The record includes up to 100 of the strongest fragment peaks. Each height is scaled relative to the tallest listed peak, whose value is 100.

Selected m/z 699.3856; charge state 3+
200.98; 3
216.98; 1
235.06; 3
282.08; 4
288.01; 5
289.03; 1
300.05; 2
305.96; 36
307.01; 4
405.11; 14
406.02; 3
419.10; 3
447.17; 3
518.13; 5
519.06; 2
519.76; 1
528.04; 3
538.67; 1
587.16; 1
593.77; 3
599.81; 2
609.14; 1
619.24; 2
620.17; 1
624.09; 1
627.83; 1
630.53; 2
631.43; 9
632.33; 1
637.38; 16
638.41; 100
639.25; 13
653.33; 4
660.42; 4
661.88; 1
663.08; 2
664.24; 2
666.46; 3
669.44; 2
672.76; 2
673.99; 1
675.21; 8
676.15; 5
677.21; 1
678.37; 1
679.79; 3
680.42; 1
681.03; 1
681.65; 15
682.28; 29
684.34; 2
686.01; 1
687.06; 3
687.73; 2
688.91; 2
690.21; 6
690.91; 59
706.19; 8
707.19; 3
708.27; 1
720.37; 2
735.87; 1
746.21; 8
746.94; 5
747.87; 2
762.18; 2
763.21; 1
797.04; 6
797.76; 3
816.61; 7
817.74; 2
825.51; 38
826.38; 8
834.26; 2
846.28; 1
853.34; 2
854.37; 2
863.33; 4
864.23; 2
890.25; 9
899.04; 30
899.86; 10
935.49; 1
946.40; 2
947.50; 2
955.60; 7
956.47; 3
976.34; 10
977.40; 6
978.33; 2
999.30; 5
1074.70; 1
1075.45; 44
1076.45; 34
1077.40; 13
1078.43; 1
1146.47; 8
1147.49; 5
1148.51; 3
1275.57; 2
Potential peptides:
1. VSLFGTDAPAVVNCLHILAR [90%]
Chemical formula: C94H154N26O26S
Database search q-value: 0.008
Neutral mass: 2095.135 Da
Identified fragments: 282.08 -> b(3)-H2O, 447.17 -> b(4), 631.43 -> y(18)-H2O³⁺, 637.38 -> y(18)³⁺, 653.33 -> y(12)²⁺, 688.91 -> y(13)²⁺, 746.21 -> y(14)²⁺, 797.04 -> y(15)²⁺, 825.51 -> y(7), 826.38 -> y(7) iso1, 890.25 -> y(17)-H2O²⁺, 899.04 -> y(17)²⁺, 955.60 -> y(18)²⁺, 999.30 -> y(19)²⁺

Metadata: The digestion used trypsin. Peptides were fragmented with CID. Low-resolution MS/MS; allow 0.5 m/z on fragment masses.